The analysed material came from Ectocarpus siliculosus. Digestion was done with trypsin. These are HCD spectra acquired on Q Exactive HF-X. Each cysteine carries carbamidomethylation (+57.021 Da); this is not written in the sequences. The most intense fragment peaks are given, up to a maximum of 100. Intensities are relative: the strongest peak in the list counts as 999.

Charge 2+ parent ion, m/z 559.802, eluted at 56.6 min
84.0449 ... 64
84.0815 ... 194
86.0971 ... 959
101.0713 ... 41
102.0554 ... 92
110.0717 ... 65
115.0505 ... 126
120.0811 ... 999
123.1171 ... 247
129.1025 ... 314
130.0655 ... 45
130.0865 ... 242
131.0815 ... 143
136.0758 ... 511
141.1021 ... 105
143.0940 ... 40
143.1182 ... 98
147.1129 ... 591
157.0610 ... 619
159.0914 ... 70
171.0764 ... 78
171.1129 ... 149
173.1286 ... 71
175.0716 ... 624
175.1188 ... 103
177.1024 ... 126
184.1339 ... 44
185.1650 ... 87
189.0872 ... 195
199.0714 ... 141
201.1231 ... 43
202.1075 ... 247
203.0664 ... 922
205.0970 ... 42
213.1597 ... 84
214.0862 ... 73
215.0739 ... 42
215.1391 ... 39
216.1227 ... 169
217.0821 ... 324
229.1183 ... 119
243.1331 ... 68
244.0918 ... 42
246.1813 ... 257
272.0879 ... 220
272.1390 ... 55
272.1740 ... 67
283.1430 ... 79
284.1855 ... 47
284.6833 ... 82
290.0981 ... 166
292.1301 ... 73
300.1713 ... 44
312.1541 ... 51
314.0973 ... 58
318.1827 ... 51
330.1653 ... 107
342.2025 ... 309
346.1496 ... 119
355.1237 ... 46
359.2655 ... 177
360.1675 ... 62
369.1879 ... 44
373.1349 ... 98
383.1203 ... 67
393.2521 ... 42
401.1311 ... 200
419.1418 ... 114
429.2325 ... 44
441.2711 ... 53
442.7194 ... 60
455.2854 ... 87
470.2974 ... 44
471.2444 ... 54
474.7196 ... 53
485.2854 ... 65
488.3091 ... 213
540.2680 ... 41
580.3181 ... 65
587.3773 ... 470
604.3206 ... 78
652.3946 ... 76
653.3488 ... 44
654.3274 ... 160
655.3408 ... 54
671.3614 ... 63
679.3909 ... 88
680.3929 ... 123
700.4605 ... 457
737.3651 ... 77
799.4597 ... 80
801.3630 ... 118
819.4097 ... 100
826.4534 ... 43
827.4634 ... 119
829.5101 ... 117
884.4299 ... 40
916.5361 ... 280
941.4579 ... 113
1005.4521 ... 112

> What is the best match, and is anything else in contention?
SDSEIVELVK [99%]

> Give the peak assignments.
- imm(E-H2O), 84.0449
- imm(K-NH3), 84.0815
- imm(L/I), 86.0971
- imm(E), 102.0554
- y1-H2O, 129.1025
- y1-NH3, 130.0865
- y1, 147.1129
- a2, 175.0716
- b2, 203.0664
- y2, 246.1813
- b3-H2O, 272.0879
- b3, 290.0981
- int SEI-H2O, 312.1541
- int SEI, 330.1653
- int EIV, 342.2025
- y3, 359.2655
- b4-H2O, 401.1311
- b4, 419.1418
- int SEIV, 429.2325
- int VELV, 441.2711
- int IVEL, 455.2854
- y4-H2O, 470.2974
- int EIVE, 471.2444
- y4, 488.3091
- y5, 587.3773
- y6, 700.4605
- y7, 829.5101
- y8, 916.5361

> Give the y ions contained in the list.
y1, y2, y3, y4, y5, y6, y7 and y8.

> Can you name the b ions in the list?
b2, b3 and b4.

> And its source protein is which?
Uncharacterized protein (Esi_0387_0008, D7FZT6), residues 30 to 39.

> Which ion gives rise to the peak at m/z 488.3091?
The signal at m/z 488.3091 is annotated y4: the last 4 residues (ELVK), charge 1+.